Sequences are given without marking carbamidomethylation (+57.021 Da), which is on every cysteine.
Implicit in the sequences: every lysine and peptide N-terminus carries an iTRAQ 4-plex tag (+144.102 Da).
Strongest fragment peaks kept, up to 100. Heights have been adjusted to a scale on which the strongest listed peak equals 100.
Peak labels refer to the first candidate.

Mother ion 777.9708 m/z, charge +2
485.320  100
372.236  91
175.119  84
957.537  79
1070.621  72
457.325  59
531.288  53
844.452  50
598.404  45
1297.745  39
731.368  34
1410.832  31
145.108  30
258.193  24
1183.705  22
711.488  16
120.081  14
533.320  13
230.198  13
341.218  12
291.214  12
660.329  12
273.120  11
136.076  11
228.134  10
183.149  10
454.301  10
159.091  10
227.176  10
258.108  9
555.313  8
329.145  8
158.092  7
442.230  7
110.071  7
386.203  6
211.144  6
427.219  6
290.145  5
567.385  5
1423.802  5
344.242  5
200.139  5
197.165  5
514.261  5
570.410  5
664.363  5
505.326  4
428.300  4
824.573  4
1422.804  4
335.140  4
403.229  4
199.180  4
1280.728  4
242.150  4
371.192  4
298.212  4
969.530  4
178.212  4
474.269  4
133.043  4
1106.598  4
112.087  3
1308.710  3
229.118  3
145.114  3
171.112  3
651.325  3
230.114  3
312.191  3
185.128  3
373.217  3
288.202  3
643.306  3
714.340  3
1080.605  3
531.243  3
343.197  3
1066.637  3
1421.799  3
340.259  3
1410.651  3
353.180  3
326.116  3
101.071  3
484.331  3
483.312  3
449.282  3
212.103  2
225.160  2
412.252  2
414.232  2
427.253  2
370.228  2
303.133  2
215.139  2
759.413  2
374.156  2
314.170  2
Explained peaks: 175.12 y1 +R; 290.15 y2 +D; 403.23 y3 +I; 474.27 y4 +A; 531.29 y5 +G; 660.33 y6 +E; 731.37 y7 +A; 844.45 y8 +I; 957.54 y9 +I; 1070.62 y10 +I; 1183.71 y11 +I; 1297.75 y12 +N; 258.19 b1 +L; 372.24 b2 +N; 485.32 b3 +I; 598.40 b4 +I; 711.49 b5 +I; 824.57 b6 +I; 158.09 y1-NH3; 273.12 y2-NH3; 386.20 y3-NH3; 514.26 y5-NH3; 643.31 y6-NH3; 714.34 y7-NH3; 1280.73 y12-NH3; 230.20 a1; 344.24 a2; 457.33 a3; 570.41 a4; 185.13 internal-IA; 199.18 internal-II-CO; 200.14 internal-NI-CO; 227.18 internal-II; 228.13 internal-NI; 229.12 internal-ID; 242.15 internal-GAI; 258.11 internal-AEG; 298.21 internal-IIA; 314.17 internal-IAE; 329.15 internal-AEGA; 340.26 internal-III; 341.22 internal-NII; 371.19 internal-IAEG; 427.25 internal-IIAE; 454.30 internal-NIII; 112.09 imm R-NH3; 145.11 tag ion
Peptide matches:
1. LNIIIIAEGAIDR - 99%
Intensity explained: 79%
Taxon: Mus musculus
Order not shown by the fragments: none

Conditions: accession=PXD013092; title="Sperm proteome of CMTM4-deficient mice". Organism of origin: Mus musculus. Sample conditions: material: sperm; itraq mix: Cmtm4 knockout and wild type. The peptides come from proteins digested with trypsin. The mass spectrometer was Q Exactive.